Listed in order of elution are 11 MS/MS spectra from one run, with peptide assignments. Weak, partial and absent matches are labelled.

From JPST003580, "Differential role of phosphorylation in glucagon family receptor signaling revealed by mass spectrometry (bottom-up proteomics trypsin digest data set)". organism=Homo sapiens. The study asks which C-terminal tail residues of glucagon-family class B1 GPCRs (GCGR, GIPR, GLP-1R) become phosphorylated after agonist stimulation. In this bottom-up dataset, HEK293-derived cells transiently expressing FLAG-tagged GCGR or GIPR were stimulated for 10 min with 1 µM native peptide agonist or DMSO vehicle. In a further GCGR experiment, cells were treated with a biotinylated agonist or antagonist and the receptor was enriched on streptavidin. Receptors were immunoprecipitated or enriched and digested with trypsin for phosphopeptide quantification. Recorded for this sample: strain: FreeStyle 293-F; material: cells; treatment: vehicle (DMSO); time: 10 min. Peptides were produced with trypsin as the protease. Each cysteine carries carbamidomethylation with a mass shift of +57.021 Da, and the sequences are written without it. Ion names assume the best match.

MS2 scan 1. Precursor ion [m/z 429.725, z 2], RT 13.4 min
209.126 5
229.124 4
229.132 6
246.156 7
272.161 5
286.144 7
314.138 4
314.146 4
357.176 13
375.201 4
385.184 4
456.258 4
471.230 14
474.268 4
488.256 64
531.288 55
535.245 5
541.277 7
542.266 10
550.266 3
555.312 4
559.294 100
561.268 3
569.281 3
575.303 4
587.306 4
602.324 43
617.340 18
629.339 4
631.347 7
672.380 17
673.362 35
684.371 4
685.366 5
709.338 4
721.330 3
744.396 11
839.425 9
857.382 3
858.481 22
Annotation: {"246.156": "y2 +AR", "375.201": "y3 +E", "474.268": "y4 +V", "531.288": "y5 +G", "602.324": "y6 +A", "673.362": "y7 +A", "744.396": "y8 +A", "385.184": "b6", "229.132": "y2-17", "456.258": "y4-18", "357.176": "AGVE internal"}
Best candidate: GGAAAGVEAR
Estimated probability: 99%
Next best: none found

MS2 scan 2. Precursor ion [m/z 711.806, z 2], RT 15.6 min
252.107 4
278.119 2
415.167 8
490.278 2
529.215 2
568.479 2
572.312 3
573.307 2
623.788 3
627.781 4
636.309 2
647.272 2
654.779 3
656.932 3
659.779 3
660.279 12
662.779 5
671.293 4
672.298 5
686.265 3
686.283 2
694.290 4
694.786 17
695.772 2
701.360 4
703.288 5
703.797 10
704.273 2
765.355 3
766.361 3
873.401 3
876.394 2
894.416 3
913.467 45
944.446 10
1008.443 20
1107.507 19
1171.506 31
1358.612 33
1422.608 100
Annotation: {"636.309": "y5", "765.355": "y6 +E", "894.416": "y7 +E", "1008.443": "y8 +N", "1171.506": "y9 +Y", "654.779": "y10(2+) +H", "252.107": "b2 +NH", "415.167": "b3 +Y", "529.215": "b4 +N", "572.312": "y5-64", "701.360": "y6-64", "876.394": "y7-18", "944.446": "y8-64", "1107.507": "y9-64", "703.288": "parent-17(2+)", "1422.608": "parent", "766.361": "y6 13C"}
Best candidate: NHYNEEM[Oxidation]SNLR
Estimated probability: 99%
Next best: none found

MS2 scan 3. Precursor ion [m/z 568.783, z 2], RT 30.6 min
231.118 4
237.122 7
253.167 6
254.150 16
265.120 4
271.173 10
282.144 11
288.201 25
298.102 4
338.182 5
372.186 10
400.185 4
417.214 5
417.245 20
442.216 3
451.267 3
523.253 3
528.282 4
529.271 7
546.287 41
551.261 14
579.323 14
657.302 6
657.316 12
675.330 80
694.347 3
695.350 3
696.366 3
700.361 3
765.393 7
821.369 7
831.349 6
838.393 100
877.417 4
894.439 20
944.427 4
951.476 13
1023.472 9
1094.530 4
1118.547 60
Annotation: {"338.182": "y2 +YR", "451.267": "y3 +L", "579.323": "y4 +Q", "694.347": "y5 +D", "765.393": "y6 +A", "894.439": "y7 +E", "1023.472": "y8 +E", "877.417": "y7-17", "944.427": "b8-18"}
Best candidate: LEEADQLYR
Estimated probability: 90%
Next best: none found

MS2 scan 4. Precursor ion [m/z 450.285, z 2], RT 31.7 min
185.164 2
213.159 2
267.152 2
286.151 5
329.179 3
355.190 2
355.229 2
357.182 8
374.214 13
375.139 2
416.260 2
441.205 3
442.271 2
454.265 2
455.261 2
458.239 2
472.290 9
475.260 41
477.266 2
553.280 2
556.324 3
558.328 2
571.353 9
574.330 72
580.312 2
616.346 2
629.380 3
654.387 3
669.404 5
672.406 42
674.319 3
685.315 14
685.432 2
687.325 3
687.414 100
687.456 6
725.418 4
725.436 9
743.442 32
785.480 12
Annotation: {"374.214": "y4", "475.260": "y5 +T", "574.330": "y6 +V", "687.414": "y7 +I", "213.159": "b2 +IV", "286.151": "y3-17", "458.239": "y5-17", "556.324": "y6-18", "669.404": "y7-18", "185.164": "a2", "329.179": "VTAG internal"}
Best candidate: IVIVTAGAR
Estimated probability: 99%
Next best: none found

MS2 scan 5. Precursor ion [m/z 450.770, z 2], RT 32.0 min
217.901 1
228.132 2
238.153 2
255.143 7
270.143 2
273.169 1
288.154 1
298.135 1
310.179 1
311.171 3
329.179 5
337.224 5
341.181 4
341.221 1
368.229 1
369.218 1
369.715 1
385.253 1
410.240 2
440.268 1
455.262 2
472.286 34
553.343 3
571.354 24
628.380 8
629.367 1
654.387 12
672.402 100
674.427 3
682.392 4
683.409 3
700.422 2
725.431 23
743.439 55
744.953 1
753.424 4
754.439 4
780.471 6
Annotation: {"385.253": "y3 +LPR", "472.286": "y4 +S", "628.380": "y5 +R", "629.367": "b6", "368.229": "y3-17", "455.262": "y4-17", "228.132": "y4-17(2+)", "255.143": "b3-18"}
Best candidate: GKSRSLPR
Estimated probability: 99%
Next best: none found

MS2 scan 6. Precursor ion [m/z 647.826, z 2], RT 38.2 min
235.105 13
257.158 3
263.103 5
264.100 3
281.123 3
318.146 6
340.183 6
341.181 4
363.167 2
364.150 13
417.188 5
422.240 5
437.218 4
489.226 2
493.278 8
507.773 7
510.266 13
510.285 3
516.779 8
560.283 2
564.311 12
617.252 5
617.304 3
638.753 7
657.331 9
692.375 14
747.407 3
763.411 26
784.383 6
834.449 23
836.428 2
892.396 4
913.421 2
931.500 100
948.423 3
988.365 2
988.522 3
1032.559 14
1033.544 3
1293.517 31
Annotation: {"834.449": "y7", "1032.559": "y9 +PT", "516.779": "y9(2+)", "263.103": "b2 +FD", "931.500": "b8", "988.522": "b9 +G", "507.773": "y9-18(2+)", "235.105": "a2"}
Best candidate: FDPTQLTKGCK
Estimated probability: 85%
Next best: FDTPQLTKGCK (5%)

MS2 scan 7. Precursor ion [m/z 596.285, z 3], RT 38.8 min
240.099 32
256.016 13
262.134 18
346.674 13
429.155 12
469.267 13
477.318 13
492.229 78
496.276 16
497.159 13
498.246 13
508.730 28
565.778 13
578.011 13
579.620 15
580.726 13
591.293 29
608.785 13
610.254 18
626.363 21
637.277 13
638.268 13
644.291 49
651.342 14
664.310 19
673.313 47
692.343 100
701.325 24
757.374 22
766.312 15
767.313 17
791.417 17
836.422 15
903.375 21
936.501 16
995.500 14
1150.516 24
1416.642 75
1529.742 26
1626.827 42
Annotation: {"637.277": "y6", "766.312": "y7 +E", "903.375": "y8 +H", "508.730": "y9(2+) +L", "608.785": "y11(2+) +SI", "673.313": "y12(2+) +E", "1416.642": "y13 +A", "1529.742": "y14 +L", "664.310": "y12-18(2+)", "240.099": "b2-18"}
Best candidate: EQLAESILHEGSTGCR
Estimated probability: 99%
Next best: none found

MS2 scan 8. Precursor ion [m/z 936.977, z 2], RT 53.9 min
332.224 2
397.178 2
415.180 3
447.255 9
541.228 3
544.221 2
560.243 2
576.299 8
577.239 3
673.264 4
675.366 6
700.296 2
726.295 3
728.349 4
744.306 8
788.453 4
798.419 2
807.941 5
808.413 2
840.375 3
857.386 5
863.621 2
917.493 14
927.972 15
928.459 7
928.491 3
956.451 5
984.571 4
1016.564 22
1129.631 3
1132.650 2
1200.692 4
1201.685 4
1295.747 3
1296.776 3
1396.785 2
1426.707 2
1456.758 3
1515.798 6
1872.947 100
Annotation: {"332.224": "y3 +GKK", "415.180": "b4", "544.221": "b5 +E", "673.264": "b6 +E", "744.306": "b7 +A", "857.386": "b8 +I", "956.451": "b9 +V", "726.295": "b7-18", "928.459": "a9", "927.972": "parent-17(2+)"}
Best candidate: EEVGEEAIVELVENGKK with an M+1 precursor
Estimated probability: 90%
Next best: none found

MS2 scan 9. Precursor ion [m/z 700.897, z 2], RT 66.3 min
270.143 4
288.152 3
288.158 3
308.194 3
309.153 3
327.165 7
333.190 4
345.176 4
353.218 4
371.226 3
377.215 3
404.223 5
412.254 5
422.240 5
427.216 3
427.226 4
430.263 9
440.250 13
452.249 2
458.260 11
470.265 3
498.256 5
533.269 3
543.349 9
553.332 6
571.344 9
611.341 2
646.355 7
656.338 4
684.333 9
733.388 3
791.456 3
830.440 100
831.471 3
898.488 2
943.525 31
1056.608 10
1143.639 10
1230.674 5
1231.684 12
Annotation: {"830.440": "y7", "943.525": "y8 +L", "1056.608": "y9 +I", "1143.639": "y10 +S", "345.176": "b3 +EKS", "458.260": "b4 +I", "571.344": "b5 +L", "898.488": "b8 +QAQ", "327.165": "b3-18", "440.250": "b4-18", "553.332": "b5-18", "377.215": "b7-17(2+)", "430.263": "a4", "543.349": "a5"}
Best candidate: EKSILQAQERAK
Estimated probability: 90%
Next best: none found

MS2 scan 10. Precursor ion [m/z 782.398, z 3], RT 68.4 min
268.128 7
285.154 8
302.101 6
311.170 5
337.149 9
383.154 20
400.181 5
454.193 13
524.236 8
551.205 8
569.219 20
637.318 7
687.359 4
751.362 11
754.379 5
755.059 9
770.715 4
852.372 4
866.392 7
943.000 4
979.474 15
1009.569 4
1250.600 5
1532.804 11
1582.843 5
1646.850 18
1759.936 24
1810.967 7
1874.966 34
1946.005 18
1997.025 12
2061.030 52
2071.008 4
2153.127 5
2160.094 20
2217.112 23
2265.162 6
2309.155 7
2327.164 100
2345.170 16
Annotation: {"524.236": "y4", "637.318": "y5 +L", "751.362": "y6 +N", "866.392": "y7 +D", "979.474": "y8 +L", "1532.804": "y13", "1646.850": "y14 +N", "1759.936": "y15 +I", "1874.966": "y16 +D", "1946.005": "y17 +A", "2061.030": "y18 +D", "2160.094": "y19 +V", "2217.112": "y20 +G", "285.154": "b3 +QGV", "400.181": "b4 +D", "1582.843": "y14-64", "1810.967": "y16-64", "1997.025": "y18-64", "2153.127": "y20-64", "268.128": "b3-17", "383.154": "b4-17", "454.193": "b5-17", "569.219": "b6-17", "1250.600": "b12-17", "2345.170": "parent"}
Best candidate: QGVDADINGLRQVLDNLTM[Oxidation]EK
Estimated probability: 99%
Next best: none found

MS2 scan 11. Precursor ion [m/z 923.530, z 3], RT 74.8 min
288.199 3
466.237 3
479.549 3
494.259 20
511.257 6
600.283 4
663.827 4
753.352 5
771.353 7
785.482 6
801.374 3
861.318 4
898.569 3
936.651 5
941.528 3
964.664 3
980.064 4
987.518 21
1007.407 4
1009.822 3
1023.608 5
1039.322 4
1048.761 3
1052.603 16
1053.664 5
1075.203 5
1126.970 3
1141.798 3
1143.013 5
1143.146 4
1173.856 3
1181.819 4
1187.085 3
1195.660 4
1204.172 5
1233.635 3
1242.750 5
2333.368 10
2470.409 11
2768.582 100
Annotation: {"288.199": "y2 +LR", "785.482": "y7", "898.569": "y8 +L", "1242.750": "y12", "2333.368": "y22", "2470.409": "y23 +H", "511.257": "b10-18(2+)", "2768.582": "parent"}
Best candidate: NAIHANLFASFVLKASSVLVIDGLLR
Estimated probability: 60%
Next best: none found